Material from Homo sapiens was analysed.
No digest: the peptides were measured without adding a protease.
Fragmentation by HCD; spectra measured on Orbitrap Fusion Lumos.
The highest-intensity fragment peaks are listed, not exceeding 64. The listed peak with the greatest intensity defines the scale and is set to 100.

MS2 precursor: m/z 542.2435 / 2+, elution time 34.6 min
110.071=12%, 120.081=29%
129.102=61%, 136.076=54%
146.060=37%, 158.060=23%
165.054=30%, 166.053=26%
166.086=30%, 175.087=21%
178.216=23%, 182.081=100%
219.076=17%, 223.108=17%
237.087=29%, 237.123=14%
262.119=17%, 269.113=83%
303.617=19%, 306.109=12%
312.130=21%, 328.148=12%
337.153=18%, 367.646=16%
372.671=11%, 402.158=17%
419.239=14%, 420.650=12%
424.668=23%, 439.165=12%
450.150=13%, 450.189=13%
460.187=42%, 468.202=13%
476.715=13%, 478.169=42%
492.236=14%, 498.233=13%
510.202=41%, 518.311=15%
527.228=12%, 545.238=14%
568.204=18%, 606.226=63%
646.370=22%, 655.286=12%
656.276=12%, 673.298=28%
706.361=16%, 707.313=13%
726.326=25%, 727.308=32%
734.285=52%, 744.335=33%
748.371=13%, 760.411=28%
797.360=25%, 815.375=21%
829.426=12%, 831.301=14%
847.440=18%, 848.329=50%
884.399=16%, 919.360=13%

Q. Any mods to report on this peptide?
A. Yes (oxidation on M3).

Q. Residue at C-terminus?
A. Tyrosine, Y.

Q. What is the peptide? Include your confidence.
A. QPM(+15.99)TAQAASY
Est. probability: 99%

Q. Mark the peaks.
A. imm Y = 136.076, y1 = 182.081, y2 = 269.113, b5-H2O = 527.228, b5 = 545.238, b6-H2O = 655.286, b6-NH3 = 656.276, b6 = 673.298, b7-H2O = 726.326, b7-NH3 = 727.308, b7 = 744.335, b8-H2O = 797.360, b8 = 815.375, b9-H2O = 884.399

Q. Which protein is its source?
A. RNA-binding protein 14 (RBM14, Q96PK6), residues 264 to 273.

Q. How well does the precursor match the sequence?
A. The calculated m/z comes out at 542.2424, for an error of +2.0 ppm.